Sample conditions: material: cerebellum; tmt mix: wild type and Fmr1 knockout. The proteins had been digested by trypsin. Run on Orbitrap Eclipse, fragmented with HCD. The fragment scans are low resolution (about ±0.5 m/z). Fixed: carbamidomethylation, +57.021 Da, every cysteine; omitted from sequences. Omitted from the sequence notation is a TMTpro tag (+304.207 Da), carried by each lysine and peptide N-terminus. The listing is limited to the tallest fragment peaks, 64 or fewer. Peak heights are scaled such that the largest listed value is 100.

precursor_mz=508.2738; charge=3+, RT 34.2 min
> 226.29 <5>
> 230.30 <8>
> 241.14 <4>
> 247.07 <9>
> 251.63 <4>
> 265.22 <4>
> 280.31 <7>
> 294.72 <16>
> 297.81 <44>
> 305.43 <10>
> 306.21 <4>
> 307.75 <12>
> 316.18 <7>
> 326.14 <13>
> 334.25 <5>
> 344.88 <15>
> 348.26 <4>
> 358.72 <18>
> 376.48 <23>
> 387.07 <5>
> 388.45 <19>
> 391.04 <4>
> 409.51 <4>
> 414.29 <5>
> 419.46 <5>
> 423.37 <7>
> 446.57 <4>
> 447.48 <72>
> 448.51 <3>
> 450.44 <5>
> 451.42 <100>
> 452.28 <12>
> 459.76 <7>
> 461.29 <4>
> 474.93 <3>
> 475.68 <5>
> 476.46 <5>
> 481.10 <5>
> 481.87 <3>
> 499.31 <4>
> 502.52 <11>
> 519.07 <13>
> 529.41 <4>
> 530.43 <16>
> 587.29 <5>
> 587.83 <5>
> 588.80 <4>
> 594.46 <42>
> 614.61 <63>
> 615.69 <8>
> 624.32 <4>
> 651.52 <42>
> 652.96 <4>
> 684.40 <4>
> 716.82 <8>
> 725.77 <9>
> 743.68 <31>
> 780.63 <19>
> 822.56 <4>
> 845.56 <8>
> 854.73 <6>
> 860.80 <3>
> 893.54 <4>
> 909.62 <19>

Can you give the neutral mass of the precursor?
Take the m/z, subtract 1.00728, multiply what remains by 3, and you get 1521.800 Da.

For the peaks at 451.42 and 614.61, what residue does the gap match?
Here the gap is 163.19, a match for tyrosine (Y) with its residue mass of 163.06.

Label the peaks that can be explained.
451.42 y1, 614.61 y2, 743.68 y3, 376.48 b1, 447.48 b2, 594.46 b3, 297.81 b3^2, 651.52 b4, 780.63 b5, 909.62 b6, 419.46 a2, 502.52 precursor-H2O^3, 448.51 b2 M+1, 452.28 y1 M+1, 615.69 y2 M+1

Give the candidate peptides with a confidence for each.
#1 AAM(ox)GEEYK [high, 99%]